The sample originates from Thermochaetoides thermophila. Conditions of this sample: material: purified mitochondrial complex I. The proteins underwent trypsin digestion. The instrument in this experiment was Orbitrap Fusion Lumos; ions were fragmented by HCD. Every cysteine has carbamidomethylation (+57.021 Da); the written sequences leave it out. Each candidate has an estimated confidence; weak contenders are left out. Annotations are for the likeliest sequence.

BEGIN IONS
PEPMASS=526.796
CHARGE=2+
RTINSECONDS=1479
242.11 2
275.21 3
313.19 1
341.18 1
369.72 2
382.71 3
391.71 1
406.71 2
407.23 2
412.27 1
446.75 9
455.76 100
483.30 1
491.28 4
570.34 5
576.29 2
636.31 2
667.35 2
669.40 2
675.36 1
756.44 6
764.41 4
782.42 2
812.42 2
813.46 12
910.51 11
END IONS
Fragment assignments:
- 275.21: y2 +KK
- 412.27: y3 +H
- 483.30: y4 +A
- 570.34: y5 +S
- 669.40: y6 +V
- 756.44: y7 +S
- 813.46: y8 +G
- 407.23: y8++
- 910.51: y9 +P
- 455.76: y9++
- 491.28: y10++ +A
- 369.72: y7-H2O++
- 446.75: y9-H2O++
- 242.11: internal PGS
- 341.18: internal PGSV
Leading candidate: AAPGSVSAHKK, 0.99
Elemental formula: C45H77N15O14; Calculated monoisotopic mass: 1051.5774 Da; Bonds covered: 9 of 10; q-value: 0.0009; Source protein: Elongation factor Tu (CTHT_0065730, G0SGB5); Residues: 339-349; Protein's organism: Chaetomium thermophilum; Cleavage: one end was not made by the enzyme; Stretches of unproven order: none